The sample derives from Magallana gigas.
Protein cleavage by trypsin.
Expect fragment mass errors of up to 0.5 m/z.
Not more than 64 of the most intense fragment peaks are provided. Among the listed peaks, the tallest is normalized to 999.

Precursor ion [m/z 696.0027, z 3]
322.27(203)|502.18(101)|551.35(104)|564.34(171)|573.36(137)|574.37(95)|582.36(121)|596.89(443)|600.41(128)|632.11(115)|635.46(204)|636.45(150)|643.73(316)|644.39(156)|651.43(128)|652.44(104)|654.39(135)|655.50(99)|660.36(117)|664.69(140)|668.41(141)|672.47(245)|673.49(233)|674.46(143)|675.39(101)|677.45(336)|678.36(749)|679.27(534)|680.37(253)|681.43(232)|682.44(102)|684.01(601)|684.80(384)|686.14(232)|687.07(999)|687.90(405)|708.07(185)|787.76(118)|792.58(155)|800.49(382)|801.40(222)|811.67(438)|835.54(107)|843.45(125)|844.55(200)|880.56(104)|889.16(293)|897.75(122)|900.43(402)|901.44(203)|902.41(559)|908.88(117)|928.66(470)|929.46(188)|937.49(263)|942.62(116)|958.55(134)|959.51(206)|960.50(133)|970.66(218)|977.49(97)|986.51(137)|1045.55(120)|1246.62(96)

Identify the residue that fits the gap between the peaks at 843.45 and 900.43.
The two peaks differ by 56.98; this matches glycine (G), residue mass 57.02.

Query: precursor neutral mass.
2084.986 Da, the result of (m/z minus 1.00728) times 3.

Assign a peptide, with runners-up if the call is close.
VLDASWQSNGQGYEQLYK
Posterior probability: 0.99

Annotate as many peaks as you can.
y7 900.43 | b7 800.49 | y11++ 643.73 | b16++ 889.16 | y16++ 937.49 | b6 672.47 | b7 13C 801.40 | b17++ 970.66 | y7 13C 901.44 | y14++ 844.55 | y12++ 708.07 | b6-H2O 654.39 | y10++ 600.41 | y6 843.45 | y4 551.35

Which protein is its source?
Rhodanese domain-containing protein (A0A8W8I9F3), residues 50 to 67.